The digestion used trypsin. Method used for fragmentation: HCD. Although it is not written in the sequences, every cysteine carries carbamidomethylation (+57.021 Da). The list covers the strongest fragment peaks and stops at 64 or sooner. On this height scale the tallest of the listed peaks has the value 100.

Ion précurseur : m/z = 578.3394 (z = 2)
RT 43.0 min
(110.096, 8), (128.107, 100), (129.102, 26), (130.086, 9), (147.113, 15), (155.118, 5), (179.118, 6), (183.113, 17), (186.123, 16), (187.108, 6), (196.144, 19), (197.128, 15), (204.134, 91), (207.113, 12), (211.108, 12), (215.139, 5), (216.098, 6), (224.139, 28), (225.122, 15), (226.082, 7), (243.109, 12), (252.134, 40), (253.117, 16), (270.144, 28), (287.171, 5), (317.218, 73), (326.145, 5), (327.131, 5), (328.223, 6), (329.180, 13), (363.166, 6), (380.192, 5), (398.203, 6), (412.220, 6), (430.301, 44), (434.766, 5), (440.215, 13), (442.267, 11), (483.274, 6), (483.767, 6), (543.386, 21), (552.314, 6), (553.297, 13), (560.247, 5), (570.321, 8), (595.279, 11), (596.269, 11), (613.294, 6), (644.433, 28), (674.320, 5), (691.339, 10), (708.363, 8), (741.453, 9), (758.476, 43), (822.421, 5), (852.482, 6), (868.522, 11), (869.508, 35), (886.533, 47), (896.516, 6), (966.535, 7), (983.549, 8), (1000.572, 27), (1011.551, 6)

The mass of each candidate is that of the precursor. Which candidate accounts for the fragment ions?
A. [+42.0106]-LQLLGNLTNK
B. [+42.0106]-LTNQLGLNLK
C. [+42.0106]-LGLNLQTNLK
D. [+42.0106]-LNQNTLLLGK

D.

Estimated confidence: 0.99
Marked peaks: y1 = 147.113; y2 = 204.134; y3 = 317.218; y4 = 430.301; y5 = 543.386; y6 = 644.433; y7 = 758.476; y8 = 886.533; y9 = 1000.572; b2 = 270.144; b3 = 398.203; b5 = 613.294; y1-H2O = 129.102; y1-NH3 = 130.086; y2-H2O = 186.123; y2-NH3 = 187.108; y7-NH3 = 741.453; y8-H2O = 868.522; y8-NH3 = 869.508; y8-H2O 2+ = 434.766; y9-NH3 = 983.549; b2-H2O = 252.134; b2-NH3 = 253.117; b3-H2O = 380.192; b5-H2O = 595.279; b5-NH3 = 596.269; b6-H2O = 708.363; a1 = 128.107; internal TL-H2O = 197.128; internal TL = 215.139; internal NT = 216.098; internal NQ = 243.109; internal TLL = 328.223; internal NTL = 329.180; internal NTLL = 442.267